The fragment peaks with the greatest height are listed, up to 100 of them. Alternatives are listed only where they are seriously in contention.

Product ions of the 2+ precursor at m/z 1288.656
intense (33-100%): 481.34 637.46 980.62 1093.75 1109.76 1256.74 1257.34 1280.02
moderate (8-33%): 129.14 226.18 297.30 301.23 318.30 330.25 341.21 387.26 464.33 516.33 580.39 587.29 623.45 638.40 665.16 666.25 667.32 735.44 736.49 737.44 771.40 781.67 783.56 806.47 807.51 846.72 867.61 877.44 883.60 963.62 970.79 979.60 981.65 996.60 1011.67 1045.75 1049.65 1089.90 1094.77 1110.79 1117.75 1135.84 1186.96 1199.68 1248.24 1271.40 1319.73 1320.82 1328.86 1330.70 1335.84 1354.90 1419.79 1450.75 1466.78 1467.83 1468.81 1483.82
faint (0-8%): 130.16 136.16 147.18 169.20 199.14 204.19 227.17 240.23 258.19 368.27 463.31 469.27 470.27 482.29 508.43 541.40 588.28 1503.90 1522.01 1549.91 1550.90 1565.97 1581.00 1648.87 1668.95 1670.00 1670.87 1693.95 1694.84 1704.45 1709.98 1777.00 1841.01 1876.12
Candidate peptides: {"THLRDM[Oxidation]IILPEMVGSMVGVYNGK": "99%"}
Mods: oxidation on M6; Theoretical neutral mass: 2575.2961 Da; Bond coverage: 16 of 22; From protein: Small ribosomal subunit protein uS19 (RPS15, P62841); Protein positions: 78-100; Organism: Homo sapiens; Stretches of unproven order: T1-R4, M6-I7, P10-E11, G14-S15
Ions assigned: [(129.14, "y1-H2O"), (136.16, "imm(Y)"), (147.18, "y1"), (204.19, "y2"), (301.23, "y3-NH3"), (318.30, "y3"), (463.31, "y4-H2O"), (464.33, "y4-NH3"), (481.34, "y4"), (482.29, "y4 isotope"), (508.43, "b4"), (580.39, "y5"), (623.45, "b5"), (637.46, "y6"), (638.40, "y6 isotope"), (736.49, "y7"), (737.44, "y7 isotope"), (783.56, "b13(2+)"), (867.61, "y8"), (883.60, "b7"), (970.79, "b17(2+)"), (979.60, "b8-NH3"), (996.60, "b8"), (1011.67, "y10"), (1093.75, "y11-NH3"), (1094.77, "y11-NH3 isotope"), (1109.76, "b9"), (1280.02, "precursor-H2O(2+)"), (1335.84, "b11"), (1450.75, "y14-NH3"), (1466.78, "b12"), (1467.83, "y14"), (1468.81, "y14 isotope"), (1565.97, "b13"), (1581.00, "y15"), (1693.95, "y16"), (1694.84, "y16 isotope"), (1709.98, "b15"), (1841.01, "b16")]

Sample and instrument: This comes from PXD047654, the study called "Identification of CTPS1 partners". Source species: Homo sapiens. The study asks which proteins associate with the CTP synthetase CTPS1. GFP-tagged CTPS1 or GFP alone was stably expressed in CTPS1-knockout HEK293T cells and pulled down with anti-GFP beads for interactor identification by LC-MS/MS, with four independent samples per bait. Sample details: strain: HEK293T; material: cells; extract: GFP-Trap immunoprecipitate, on-bead tryptic digest. Enzyme: trypsin. Instrument: Orbitrap Fusion; fragmentation: HCD. Fragment tolerance: 0.5 m/z.